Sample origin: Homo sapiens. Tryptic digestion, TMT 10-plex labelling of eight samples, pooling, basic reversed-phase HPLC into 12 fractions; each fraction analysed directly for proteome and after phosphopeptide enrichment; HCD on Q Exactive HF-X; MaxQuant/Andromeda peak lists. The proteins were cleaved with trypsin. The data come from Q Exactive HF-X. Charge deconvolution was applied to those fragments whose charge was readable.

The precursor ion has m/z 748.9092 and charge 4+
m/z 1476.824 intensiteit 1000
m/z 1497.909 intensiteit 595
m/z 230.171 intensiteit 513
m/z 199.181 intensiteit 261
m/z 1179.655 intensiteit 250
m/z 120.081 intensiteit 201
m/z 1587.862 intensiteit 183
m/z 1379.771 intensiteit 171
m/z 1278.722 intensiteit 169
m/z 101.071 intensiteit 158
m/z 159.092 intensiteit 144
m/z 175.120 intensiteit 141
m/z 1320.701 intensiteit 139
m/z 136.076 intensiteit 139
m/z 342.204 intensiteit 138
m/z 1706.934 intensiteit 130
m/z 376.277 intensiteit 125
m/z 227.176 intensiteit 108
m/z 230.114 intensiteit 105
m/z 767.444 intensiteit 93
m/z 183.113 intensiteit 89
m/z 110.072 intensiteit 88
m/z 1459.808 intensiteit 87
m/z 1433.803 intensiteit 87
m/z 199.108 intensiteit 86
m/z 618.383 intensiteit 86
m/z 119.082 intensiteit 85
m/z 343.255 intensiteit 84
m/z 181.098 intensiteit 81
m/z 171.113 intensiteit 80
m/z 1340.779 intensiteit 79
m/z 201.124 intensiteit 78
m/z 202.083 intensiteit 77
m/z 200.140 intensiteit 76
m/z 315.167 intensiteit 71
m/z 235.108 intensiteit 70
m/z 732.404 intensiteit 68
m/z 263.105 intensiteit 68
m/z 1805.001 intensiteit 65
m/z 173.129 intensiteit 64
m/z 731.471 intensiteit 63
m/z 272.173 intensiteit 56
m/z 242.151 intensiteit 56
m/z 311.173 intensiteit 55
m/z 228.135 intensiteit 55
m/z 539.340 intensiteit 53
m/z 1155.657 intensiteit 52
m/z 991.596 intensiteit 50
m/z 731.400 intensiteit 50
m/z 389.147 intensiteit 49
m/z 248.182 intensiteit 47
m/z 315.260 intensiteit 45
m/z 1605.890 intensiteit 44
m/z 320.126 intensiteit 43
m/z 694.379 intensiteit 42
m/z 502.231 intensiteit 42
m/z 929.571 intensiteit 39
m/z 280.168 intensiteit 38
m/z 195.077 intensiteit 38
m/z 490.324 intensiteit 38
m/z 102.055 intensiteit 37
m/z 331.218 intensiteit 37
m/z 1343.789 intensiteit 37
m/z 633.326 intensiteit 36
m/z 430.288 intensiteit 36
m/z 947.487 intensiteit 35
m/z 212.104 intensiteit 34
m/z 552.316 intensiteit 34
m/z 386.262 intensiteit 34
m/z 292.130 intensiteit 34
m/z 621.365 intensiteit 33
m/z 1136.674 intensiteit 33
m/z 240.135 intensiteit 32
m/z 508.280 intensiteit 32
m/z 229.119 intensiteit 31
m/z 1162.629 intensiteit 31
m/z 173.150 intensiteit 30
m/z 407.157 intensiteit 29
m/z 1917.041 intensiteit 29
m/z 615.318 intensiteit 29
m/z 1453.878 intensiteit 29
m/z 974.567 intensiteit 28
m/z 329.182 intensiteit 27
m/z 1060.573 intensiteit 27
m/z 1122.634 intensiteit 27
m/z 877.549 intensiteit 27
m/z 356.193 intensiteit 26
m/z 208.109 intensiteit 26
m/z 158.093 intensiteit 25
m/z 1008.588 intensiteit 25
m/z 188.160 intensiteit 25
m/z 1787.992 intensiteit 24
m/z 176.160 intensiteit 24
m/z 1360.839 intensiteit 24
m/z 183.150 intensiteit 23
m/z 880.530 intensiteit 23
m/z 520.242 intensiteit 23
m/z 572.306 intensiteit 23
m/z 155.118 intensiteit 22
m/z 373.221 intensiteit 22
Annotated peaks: Imm-Q at 101.071 | Imm-F at 120.081 | y1-NH3 at 158.093 | y1 at 175.120 | a2 at 199.181 | b2 at 227.176 | whole tag at 230.171 | y2 at 272.173 | FGS internal at 292.130 | QVT-H2O internal at 311.173 | LSN internal at 315.167 | DFG internal at 320.126 | QVT internal at 329.182 | b3 at 342.204 | y3-NH3 at 356.193 | y3 at 373.221 | DFGS internal at 407.157 | b6-H2O at 615.318 | b6 at 633.326 | y5 at 877.549 | b9 at 947.487 | y6-NH3 at 974.567 | y6 at 991.596 | b10 at 1060.573 | y7 at 1122.634 | y8-NH3 at 1162.629 | y8 at 1179.655 | y9 at 1278.722 | y10 at 1379.771 | y11-NH3 at 1459.808 | y11 at 1476.824 | y12-NH3 at 1587.862 | y14 at 1805.001
Match: LLDFGSLSNLQVTQPTVGMNFK(+229.16)TPR
Conf.: confident, 99%
Modifications: a TMT 6/10/11-plex tag on K22; Elemental formula: C131[13C]4H219N34[15N]O39S; Calculated mass: 2991.6055 Da; Precursor mass error: +0.7 ppm; Bond coverage: 16 of 24; Protein: Small ribosomal subunit protein eS17 (RPS17, P08708); Residues: 108-132; Order taken from the database: F4-S6, L7-N9, V12-Q14, F21-K22